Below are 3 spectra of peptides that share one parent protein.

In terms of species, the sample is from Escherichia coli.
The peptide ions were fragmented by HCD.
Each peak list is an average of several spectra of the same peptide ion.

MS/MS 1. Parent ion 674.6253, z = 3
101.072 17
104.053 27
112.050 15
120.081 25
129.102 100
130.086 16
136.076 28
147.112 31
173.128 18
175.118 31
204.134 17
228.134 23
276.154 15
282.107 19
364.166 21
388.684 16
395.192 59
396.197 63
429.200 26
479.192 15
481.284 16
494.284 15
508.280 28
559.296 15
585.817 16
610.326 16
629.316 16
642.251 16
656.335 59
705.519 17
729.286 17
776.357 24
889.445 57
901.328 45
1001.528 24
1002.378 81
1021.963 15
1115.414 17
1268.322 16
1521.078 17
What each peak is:
101.07 Imm-Q
104.05 Imm-M
120.08 b2-H2O++
129.10 y1-H2O
130.09 y1-NH3
136.08 Imm-Y
147.11 y1
204.13 y2
364.17 y3
388.68 b7++
479.19 y4
629.32 b6
642.25 y5
729.29 y6
776.36 b7
889.45 b8
901.33 y8
1002.38 y9
1115.41 y10-H2O
First choice: KQSVDAM(ox)LMTGDSYDC(cam)GK
Chance of being right: 99%

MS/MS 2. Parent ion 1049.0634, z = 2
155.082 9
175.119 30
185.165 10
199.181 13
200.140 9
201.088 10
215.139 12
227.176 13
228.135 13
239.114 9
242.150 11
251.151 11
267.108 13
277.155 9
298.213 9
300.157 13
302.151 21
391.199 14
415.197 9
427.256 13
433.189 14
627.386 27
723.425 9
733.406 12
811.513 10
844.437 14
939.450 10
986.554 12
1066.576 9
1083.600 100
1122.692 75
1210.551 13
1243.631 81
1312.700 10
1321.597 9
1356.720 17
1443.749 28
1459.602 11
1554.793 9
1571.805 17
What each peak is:
155.08 internal-PG
175.12 y1
199.18 a2
200.14 internal-VQ-CO
201.09 internal-AE
215.14 internal-TI
227.18 b2
228.14 internal-VQ
298.21 b3
300.16 internal-AEV
427.26 b4
733.41 y6
986.55 y9
1066.58 y10-NH3
1083.60 y10
1243.63 y11
1356.72 y12
1443.75 y13
1554.79 y14-NH3
1571.81 y14
First choice: LLAEVQSIC(cam)PPGVTIMNVR
Chance of being right: 99%

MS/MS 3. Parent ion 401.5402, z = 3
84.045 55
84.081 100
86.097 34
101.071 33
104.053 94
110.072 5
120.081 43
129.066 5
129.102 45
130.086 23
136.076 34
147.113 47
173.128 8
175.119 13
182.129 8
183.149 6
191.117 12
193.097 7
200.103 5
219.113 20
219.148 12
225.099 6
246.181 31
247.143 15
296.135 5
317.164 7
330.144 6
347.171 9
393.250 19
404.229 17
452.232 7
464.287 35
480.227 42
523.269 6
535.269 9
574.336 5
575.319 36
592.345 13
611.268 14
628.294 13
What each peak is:
84.05 Imm-Q-NH3
84.08 Imm-K-NH3
101.07 Imm-Q
104.05 Imm-M
120.08 Imm-F
129.10 y1-H2O
130.09 y1-NH3
136.08 Imm-Y
147.11 y1
191.12 internal-AF-CO
200.10 internal-QA
219.11 internal-AF
219.15 internal-FV-CO
246.18 y2
247.14 internal-FV
317.16 b3
347.17 internal-QAF
393.25 y3
452.23 a4
464.29 y4
480.23 b4
575.32 y5-NH3
592.35 y5
611.27 b5
First choice: KMGYMQAFVK
Chance of being right: 99%

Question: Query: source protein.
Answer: UTP--glucose-1-phosphate uridylyltransferase (galF, P0AAB6).

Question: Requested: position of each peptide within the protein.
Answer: LLAEVQSICPPGVTIMNVR (85-103), KQSVDAMLMTGDSYDCGK (248-265), KMGYMQAFVK (266-275).

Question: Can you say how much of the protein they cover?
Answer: That is 47 of 297 residues, so 16%.